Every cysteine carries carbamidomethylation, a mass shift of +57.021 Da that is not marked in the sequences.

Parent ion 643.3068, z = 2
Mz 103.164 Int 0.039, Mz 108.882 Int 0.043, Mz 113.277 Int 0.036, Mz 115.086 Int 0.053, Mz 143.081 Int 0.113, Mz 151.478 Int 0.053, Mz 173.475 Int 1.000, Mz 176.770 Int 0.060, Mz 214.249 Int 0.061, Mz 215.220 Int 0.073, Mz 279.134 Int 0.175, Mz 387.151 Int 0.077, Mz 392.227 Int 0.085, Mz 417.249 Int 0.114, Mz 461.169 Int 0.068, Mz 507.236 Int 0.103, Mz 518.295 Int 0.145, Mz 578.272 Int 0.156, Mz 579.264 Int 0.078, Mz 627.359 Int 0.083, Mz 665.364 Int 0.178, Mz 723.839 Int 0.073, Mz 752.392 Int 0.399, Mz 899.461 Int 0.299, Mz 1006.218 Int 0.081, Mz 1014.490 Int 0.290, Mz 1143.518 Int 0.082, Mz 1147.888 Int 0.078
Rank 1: AAEDFSFTGAAAK
Confidence: secure
Alternatives: none
Calculated mass: 1284.5986 Da
Share of listed intensity explained: 43%
Bond coverage: 7 of 12
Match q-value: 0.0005
From protein: Eukaryotic translation initiation factor 3 30 kDa subunit (tif310, B6K824)
Organism: Schizosaccharomyces japonicus
Observed mass: 1284.599 Da
Residues whose order the peaks leave open: G9-K13
Peak assignments: a2 at 115.086; b2 at 143.081; b4 at 387.151; y5 at 417.249; y6 at 518.295; y7 at 665.364; y8 at 752.392; y9 at 899.461; y10 at 1014.490; y11 at 1143.518

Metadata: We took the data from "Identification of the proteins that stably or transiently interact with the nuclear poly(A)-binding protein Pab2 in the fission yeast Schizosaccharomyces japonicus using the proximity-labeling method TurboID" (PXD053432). Organism(s): Schizosaccharomyces japonicus. Sample details: material: vegetative cells; genotype: parental strain (untagged); treatment: no bait (parental control); extract: streptavidin enrichment of biotinylated proteins. Enzyme: trypsin. Acquisition details: instrument Orbitrap Fusion, fragmentation HCD.